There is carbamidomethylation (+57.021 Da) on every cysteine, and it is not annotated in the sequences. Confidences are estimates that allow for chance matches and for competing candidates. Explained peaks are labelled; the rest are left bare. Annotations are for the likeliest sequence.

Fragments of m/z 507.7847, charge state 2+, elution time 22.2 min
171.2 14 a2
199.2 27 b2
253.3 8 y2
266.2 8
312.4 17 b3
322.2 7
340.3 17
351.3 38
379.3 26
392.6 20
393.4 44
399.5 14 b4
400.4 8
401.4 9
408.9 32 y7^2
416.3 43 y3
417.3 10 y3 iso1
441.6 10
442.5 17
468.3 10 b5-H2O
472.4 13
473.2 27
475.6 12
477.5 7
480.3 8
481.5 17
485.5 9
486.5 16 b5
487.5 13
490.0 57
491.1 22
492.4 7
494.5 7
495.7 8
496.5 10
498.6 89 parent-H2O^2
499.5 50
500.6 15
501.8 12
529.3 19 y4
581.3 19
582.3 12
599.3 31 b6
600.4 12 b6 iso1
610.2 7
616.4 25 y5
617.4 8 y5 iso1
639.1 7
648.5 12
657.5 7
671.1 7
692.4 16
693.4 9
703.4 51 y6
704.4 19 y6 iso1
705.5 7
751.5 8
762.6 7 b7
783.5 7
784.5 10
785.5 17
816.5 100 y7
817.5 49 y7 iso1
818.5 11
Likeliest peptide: VVISSIYPH (0.99)
Molecular formula: C48H75N11O13
Monoisotopic mass: 1013.5546 Da
Backbone bonds with an ion: 6 of 8
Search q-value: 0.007
Protein match: RNA-binding_protein_-_putative (LINF_270028100, A0A6L0XM44)
Species: Leishmania infantum

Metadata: Sample origin: Leishmania infantum. Proteins were proteolysed with trypsin. Setup: LTQ Orbitrap Velos, CID. Fragment masses are of low resolution, good to about 0.5 m/z.